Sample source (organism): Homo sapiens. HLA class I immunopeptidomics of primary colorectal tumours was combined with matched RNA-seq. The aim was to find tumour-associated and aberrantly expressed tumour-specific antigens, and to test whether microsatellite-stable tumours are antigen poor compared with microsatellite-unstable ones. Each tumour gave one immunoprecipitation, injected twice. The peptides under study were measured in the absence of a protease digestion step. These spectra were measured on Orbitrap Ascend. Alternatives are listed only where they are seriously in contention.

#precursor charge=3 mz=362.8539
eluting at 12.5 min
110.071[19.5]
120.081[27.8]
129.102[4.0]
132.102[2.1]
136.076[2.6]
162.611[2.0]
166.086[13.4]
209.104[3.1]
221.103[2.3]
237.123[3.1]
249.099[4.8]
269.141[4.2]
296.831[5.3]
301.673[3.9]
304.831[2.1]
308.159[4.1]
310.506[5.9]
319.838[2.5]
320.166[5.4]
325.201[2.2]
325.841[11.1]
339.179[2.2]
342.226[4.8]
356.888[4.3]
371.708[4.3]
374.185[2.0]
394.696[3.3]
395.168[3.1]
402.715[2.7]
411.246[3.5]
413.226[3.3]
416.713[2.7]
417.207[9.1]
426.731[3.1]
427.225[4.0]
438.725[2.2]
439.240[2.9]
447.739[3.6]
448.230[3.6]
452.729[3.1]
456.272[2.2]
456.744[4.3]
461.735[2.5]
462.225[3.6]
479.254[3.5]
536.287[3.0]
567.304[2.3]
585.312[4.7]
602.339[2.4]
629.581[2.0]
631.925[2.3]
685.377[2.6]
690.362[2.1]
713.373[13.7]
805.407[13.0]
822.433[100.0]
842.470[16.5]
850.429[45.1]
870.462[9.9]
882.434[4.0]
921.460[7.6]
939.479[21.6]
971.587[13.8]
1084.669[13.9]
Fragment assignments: 166.086 is y1, 237.123 is y2, 374.185 is y3, 342.226 is b3, 456.272 is b4, 585.312 is b5, 713.373 is b6, 850.429 is b7, 921.460 is b8, 325.201 is b3-NH3, 162.611 is b3-H2O²⁺, 439.240 is b4-NH3, 567.304 is b5-H2O, 416.713 is b7-H2O²⁺, 417.207 is b7-NH3²⁺, 452.729 is b8-NH3²⁺, 685.377 is a6, 822.433 is a7, 395.168 is EQH internal, 110.071 is H immonium, 120.081 is F immonium
Proposed sequence: RKGNEQHAF
How sure: 99%
Elemental formula: C46H71N17O14; Error: +3.0 ppm; Explained intensity: 55%; Backbone bonds with an ion: 6 of 8; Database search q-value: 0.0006; Species: Homo sapiens; Observed mass: 1085.540 Da; Order not fixed by the main ion series: R1-G3